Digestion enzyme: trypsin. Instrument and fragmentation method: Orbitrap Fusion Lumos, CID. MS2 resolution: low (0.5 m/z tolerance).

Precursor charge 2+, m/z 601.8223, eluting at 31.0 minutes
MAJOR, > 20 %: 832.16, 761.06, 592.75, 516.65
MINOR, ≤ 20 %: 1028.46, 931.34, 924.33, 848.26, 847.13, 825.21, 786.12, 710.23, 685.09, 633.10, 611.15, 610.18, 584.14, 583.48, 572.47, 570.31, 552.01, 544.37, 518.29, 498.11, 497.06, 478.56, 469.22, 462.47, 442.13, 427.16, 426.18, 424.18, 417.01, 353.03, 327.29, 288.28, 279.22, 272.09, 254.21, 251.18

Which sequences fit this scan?
GLTVAQDTELR
Posterior probability: 0.99

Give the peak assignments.
417.01,y3
518.29,y4
633.10,y5
761.06,y6
832.16,y7
931.34,y8
516.65,y9++
272.09,b3
442.13,b5
570.31,b6
685.09,b7
786.12,b8
1028.46,b10
353.03,b4-H2O
424.18,b5-H2O
552.01,b6-H2O
592.75,precursor-H2O++

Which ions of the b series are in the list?
b3, b5, b6, b7, b8 and b10.